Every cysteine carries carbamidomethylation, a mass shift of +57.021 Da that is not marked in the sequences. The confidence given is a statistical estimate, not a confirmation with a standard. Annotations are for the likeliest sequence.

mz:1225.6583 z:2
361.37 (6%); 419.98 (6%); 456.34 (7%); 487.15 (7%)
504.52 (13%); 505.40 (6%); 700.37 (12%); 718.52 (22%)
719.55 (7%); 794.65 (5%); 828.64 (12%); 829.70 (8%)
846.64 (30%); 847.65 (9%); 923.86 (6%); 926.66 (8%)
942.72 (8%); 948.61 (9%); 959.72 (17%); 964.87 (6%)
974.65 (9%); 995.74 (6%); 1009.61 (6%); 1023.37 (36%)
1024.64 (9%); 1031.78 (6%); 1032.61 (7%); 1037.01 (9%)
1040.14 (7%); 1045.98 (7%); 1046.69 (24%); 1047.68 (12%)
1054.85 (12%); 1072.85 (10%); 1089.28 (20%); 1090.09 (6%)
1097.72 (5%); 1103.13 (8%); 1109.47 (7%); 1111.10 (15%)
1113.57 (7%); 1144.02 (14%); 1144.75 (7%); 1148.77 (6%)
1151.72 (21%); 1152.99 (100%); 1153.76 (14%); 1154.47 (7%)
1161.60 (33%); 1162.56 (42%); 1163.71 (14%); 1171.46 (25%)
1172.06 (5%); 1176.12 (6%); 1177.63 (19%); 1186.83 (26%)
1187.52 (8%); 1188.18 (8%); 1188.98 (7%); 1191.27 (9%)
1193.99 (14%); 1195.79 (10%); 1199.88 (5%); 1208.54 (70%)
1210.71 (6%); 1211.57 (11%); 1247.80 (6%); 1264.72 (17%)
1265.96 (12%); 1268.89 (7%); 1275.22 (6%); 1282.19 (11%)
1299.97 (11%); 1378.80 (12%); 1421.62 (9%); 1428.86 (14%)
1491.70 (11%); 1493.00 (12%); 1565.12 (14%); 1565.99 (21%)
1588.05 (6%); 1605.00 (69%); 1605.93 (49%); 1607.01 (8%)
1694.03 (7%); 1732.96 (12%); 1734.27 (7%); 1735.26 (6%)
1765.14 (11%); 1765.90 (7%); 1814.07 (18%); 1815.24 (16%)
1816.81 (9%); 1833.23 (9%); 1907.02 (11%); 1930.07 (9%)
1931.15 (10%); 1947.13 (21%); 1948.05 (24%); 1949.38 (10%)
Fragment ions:
- 504.52: y4
- 718.52: y6
- 846.64: y7
- 959.72: y8
- 1072.85: y9
- 1186.83: y10
- 1299.97: y11
- 1565.12: y13
- 1694.03: y14
- 1765.14: y15
- 1151.72: b10
- 1264.72: b11
- 1378.80: b12
- 1605.00: b14
- 1732.96: b15
- 1947.13: b17
- 1031.78: b18²⁺
- 1152.99: b20²⁺
- 828.64: y7-H2O
- 942.72: y8-NH3
- 1247.80: b11-NH3
- 1588.05: b14-NH3
- 1814.07: b16-H2O
- 1930.07: b17-NH3
- 995.74: a9
- 505.40: y4+i
- 719.55: y6+i
- 829.70: y7-H2O+i
- 1605.93: b14+i
- 1815.24: b16-H2O+i
- 1931.15: b17-NH3+i
- 1948.05: b17+i
ID: LVEALCAEHQINLIKVDDNKK (0.99)
Theoretical neutral mass: 2449.2999 Da; Mass error: +0.9 ppm; Cleavages seen: 12 of 20; From protein: Small ribosomal subunit protein eS12 (Rps12, P63323); Residues the ladder does not order: L1-C6, H9-Q10, V16-D17, N19-K20

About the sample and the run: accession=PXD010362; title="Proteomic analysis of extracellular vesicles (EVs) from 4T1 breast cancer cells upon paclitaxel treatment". The sample is from Mus musculus. EVs isolated from conditioned EV-depleted medium by sequential ultracentrifugation; 17 µg protein digested in solution, StageTip desalted; nano-RP LC (Ultimate 3000) coupled to LTQ Orbitrap Elite, LC-MS/MS. Conditions of this sample: strain: 4T1; material: extracellular vesicles; treatment: vehicle (cremophor); time: 72 h; medium: EV-depleted medium with 5% FBS. Data were collected on LTQ Orbitrap Elite. Fragment m/z values are accurate only to about 0.5.